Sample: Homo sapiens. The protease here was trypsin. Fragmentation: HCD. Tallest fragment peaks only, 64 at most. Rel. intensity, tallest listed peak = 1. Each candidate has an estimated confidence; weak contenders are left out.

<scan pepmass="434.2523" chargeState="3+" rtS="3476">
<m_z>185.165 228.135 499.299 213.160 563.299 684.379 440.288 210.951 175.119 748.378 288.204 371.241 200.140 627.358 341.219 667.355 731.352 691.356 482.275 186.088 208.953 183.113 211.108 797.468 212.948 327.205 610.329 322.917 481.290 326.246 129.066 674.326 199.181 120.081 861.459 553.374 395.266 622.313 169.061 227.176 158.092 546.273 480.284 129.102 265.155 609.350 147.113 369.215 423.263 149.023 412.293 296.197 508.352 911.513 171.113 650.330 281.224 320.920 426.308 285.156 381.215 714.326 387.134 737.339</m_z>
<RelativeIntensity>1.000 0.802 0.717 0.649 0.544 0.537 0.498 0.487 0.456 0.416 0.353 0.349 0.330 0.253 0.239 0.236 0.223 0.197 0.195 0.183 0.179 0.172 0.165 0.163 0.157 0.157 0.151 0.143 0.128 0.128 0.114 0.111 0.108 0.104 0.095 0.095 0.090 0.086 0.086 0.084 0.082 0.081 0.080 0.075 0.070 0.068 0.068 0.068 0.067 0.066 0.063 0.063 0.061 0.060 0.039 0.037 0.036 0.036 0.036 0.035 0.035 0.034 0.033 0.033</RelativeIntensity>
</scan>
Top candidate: VLLNIGQQM(ox)LR (0.99)
Chemical formula: C56H101N17O16S
Monoisotopic mass: 1299.7333 Da
Protein: High affinity cationic amino acid transporter 1 (SLC7A1, P30825)
Position in protein: 5-15
Taxon: Homo sapiens
Fragment assignments:
* 185.165 = a2
* 499.299 = y4-CH4SO
* 213.160 = b2
* 563.299 = y4
* 684.379 = y6-CH4SO
* 440.288 = b4
* 175.119 = y1
* 748.378 = y6
* 288.204 = y2
* 371.241 = y3-CH4SO
* 627.358 = y5-CH4SO
* 341.219 = LLN internal
* 731.352 = y6-NH3
* 691.356 = y5
* 797.468 = y7-CH4SO
* 326.246 = b3
* 674.326 = y5-NH3
* 861.459 = y7
* 553.374 = b5
* 158.092 = y1-NH3
* 546.273 = y4-NH3
* 423.263 = b4-NH3
* 412.293 = a4
* 911.513 = y8-CH4SO
* 285.156 = NIG internal